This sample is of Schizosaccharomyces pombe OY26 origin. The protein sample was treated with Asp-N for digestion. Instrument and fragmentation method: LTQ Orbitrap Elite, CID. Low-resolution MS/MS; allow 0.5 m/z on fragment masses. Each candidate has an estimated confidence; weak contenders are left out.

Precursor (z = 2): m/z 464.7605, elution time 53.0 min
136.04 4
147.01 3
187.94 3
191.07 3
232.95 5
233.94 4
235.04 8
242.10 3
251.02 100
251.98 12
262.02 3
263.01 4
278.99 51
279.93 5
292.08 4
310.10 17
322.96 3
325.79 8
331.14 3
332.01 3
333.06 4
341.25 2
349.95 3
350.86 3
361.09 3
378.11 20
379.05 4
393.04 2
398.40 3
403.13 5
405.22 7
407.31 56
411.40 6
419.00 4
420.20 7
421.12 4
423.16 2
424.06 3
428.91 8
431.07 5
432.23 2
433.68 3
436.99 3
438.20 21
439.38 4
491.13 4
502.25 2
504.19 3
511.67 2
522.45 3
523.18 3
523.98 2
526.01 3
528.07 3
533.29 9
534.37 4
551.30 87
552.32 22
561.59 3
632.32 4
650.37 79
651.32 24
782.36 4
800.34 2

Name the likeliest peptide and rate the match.
DYVLKYK - 99%

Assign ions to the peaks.
| m/z | ion |
|---|---|
| 251.02 | a2 |
| 551.30 | y4 |
| 650.37 | y5 |
| 407.31 | y6++ |
| 278.99 | b2 |
| 651.32 | y5 isotope |
| 552.32 | y4 isotope |
| 438.20 | y3 |
| 378.11 | b3 |
| 310.10 | y2 |
| 533.29 | y4-H2O |
| 420.20 | y3-H2O |
| 491.13 | b4 |
| 782.36 | b6 |
| 136.04 | immonium Y |
| 379.05 | b3 isotope |
| 439.38 | y3 isotope |
| 292.08 | y2-H2O |
| 534.37 | y4-H2O isotope |
| 147.01 | y1 |

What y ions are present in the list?
y1, y2, y3, y4, y5 and y6.